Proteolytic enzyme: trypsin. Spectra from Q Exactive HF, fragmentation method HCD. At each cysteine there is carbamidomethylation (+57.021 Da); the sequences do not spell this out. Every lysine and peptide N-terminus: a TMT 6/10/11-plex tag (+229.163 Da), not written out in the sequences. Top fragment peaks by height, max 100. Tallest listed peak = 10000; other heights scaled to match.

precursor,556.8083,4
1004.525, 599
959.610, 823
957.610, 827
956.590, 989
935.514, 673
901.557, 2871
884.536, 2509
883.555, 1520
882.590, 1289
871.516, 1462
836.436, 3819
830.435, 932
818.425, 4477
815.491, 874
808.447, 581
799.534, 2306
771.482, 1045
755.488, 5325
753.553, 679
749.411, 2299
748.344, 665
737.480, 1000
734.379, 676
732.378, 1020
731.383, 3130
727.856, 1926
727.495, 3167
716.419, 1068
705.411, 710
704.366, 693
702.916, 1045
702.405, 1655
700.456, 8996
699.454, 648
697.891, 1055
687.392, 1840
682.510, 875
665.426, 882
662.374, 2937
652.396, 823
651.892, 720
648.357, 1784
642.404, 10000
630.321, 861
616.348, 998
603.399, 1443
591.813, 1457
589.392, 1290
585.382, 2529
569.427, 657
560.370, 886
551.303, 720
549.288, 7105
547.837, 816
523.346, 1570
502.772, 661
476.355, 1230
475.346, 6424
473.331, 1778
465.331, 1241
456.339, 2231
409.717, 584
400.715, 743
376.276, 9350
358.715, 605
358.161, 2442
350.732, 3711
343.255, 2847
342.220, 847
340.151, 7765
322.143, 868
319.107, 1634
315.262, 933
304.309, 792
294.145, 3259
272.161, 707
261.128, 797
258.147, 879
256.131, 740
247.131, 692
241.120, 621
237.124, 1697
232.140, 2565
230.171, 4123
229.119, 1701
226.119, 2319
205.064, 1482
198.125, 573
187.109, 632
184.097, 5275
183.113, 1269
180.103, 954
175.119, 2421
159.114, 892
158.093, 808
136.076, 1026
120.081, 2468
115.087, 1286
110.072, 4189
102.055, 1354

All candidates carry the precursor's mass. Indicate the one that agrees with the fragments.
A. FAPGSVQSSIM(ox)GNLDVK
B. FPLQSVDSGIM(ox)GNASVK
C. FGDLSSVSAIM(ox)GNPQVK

C, i.e. FGDLSSVSAIM(ox)GNPQVK.

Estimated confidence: firm
Fragment matches: [(120.081, "imm F"), (230.171, "whole tag"), (258.147, "internal VSA"), (272.161, "internal SAI"), (319.107, "internal M(ox)GN"), (342.220, "y4-NH3 2+"), (350.732, "y4 2+"), (376.276, "y1"), (475.346, "y2"), (549.288, "b3"), (603.399, "y3"), (662.374, "b4"), (700.456, "y4"), (749.411, "b5"), (818.425, "b6-H2O"), (836.436, "b6"), (871.516, "y6"), (935.514, "b7"), (1004.525, "b8-H2O")]